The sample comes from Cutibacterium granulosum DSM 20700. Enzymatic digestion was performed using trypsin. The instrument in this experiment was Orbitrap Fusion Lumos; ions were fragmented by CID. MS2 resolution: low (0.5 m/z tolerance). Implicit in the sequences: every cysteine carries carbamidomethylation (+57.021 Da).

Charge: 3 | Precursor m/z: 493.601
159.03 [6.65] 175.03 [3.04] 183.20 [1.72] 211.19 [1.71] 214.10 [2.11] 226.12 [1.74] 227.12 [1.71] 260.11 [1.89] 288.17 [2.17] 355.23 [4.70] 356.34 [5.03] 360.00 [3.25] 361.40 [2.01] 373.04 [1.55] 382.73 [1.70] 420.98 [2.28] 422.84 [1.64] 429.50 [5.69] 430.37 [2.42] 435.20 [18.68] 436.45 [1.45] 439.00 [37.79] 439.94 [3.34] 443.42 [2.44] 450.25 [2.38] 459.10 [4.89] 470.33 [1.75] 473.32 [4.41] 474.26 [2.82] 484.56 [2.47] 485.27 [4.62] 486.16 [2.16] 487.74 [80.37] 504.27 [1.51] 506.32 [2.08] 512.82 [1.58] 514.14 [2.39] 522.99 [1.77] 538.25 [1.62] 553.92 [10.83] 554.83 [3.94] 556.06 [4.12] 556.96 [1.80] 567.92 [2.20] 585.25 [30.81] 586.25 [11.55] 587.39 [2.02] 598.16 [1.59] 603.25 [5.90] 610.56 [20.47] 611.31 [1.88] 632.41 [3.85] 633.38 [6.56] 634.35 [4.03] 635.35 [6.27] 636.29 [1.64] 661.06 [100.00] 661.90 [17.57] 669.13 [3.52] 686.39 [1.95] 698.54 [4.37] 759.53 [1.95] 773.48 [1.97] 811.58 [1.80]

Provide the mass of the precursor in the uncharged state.
1477.781 Da = 3 × (m/z − 1.00728).

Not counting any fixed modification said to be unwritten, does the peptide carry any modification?
Negative.

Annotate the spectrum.
175.03 y(1) +R, 288.17 y(2) +I, 435.20 y(3) +F, 506.32 y(4) +A, 635.35 y(5) +E, 439.00 y(7)²⁺ +LK, 553.92 y(9)²⁺ +DD, 610.56 y(10)²⁺ +I, 661.06 y(11)²⁺ +T, 159.03 b(2) +SA, 603.25 b(6), 355.23 b(4)-H2O, 585.25 b(6)-H2O, 586.25 b(6)-H2O 13C, 636.29 y(5) 13C

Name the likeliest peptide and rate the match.
SATIDDLKEAFIR
Posterior probability: 99%

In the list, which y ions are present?
y1, y2, y3, y4, y5, y7, y9, y10 and y11.

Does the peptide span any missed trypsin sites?
Yes; the enzyme missed 1, after K8.

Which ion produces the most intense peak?
The signal at m/z 661.06 is annotated y(11)²⁺: the last 11 residues (TIDDLKEAFIR), charge 2+.

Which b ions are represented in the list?
b2 and b6.